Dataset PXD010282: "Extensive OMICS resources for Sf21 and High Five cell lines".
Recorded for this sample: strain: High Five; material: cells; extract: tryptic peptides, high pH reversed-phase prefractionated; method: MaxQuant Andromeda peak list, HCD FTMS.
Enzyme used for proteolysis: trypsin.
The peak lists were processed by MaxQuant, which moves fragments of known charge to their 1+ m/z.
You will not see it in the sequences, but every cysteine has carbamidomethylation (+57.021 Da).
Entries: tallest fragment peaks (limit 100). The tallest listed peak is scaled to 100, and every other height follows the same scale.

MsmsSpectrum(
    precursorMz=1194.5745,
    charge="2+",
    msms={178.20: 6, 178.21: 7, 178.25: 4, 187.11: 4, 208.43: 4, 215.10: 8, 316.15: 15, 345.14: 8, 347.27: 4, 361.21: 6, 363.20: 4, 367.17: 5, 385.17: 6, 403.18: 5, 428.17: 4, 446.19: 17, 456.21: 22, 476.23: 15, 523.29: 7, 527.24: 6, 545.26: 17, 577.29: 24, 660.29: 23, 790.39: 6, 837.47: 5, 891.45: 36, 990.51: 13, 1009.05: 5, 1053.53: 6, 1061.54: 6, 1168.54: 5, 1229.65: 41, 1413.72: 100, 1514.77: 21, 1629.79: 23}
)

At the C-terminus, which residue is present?
K, that is, lysine.

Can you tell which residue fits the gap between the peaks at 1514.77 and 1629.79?
Measured gap 115.02 versus residue mass 115.03: a match to aspartate (D).

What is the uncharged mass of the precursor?
2387.134 Da, the result of (m/z minus 1.00728) times 2.

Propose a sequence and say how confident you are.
{"DVTSAADVDTPSPAAVTNVTN(deam)DVK": "near certain, 98%"}

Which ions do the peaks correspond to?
{"187.11": "a2", "215.10": "b2", "316.15": "b3", "345.14": "int SAAD", "361.21": "y3", "385.17": "b4-H2O", "403.18": "b4", "456.21": "b5-H2O", "476.23": "y4", "523.29": "int PSPAAV", "527.24": "b6-H2O", "545.26": "b6", "577.29": "y5", "660.29": "b7", "790.39": "y7", "891.45": "y8", "990.51": "y9", "1061.54": "y10", "1229.65": "y12", "1413.72": "y14", "1514.77": "y15", "1629.79": "y16"}

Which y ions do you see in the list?
y3, y4, y5, y7, y8, y9, y10, y12, y14, y15 and y16.

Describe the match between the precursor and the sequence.
Calculated m/z 1194.5743 implies an error of +0.2 ppm.

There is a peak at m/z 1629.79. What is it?
The annotation at m/z 1629.79 is y16, which stands for the last 16 residues (DTPSPAAVTNVTNDVK), charge 1+.

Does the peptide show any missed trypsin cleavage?
There are none.